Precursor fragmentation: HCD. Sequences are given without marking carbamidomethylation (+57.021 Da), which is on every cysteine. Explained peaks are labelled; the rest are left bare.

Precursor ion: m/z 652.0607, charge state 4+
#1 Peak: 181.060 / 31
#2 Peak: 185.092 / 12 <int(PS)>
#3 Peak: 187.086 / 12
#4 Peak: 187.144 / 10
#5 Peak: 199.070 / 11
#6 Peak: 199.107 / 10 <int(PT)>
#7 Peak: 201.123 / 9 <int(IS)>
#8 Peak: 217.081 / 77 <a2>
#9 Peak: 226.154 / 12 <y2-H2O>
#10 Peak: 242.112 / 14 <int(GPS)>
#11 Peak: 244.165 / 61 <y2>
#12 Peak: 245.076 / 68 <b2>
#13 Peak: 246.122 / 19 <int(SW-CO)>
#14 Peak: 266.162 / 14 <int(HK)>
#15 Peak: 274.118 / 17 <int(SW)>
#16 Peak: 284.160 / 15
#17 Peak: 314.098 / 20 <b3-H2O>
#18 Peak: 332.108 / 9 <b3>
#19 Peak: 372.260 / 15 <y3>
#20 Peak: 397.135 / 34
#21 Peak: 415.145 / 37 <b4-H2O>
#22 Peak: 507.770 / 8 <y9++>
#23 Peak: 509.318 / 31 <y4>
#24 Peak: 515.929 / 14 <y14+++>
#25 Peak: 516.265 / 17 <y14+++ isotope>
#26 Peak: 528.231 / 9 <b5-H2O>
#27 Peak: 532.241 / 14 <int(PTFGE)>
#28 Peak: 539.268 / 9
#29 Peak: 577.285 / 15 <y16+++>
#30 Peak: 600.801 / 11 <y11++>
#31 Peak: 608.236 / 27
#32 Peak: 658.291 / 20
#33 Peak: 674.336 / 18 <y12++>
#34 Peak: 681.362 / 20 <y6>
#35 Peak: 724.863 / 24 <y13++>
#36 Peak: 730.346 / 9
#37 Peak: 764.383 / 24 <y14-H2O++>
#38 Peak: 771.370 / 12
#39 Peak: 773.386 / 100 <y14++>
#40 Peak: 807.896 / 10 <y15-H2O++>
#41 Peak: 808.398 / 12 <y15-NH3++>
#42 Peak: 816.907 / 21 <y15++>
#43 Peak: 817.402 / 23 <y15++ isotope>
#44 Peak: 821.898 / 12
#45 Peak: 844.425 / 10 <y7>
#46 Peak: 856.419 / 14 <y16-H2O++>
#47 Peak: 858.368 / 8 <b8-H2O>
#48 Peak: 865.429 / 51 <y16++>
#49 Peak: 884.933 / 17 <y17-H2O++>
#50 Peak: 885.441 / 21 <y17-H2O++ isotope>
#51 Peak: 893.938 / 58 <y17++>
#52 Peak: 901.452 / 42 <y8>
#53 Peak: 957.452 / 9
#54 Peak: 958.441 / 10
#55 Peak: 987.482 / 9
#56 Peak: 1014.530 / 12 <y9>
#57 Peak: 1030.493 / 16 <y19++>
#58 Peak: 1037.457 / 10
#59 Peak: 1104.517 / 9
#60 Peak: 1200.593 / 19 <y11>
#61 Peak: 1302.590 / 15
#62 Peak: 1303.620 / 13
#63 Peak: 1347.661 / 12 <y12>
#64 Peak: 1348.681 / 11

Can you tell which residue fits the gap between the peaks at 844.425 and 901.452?
The residue mass of glycine (G) is 57.021, which matches the gap of 57.027.

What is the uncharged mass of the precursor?
Mass (neutral) 2604.214 Da, computed as (m/z − 1.00728) × 4.

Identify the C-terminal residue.
The residue is lysine (K).

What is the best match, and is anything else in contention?
DESTISWGPSPTFGELGYGDHKPK (confidence 99%)

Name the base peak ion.
The ion y14++ gives the peak at m/z 773.386; it corresponds to the last 14 residues (PTFGELGYGDHKPK), charge 2+.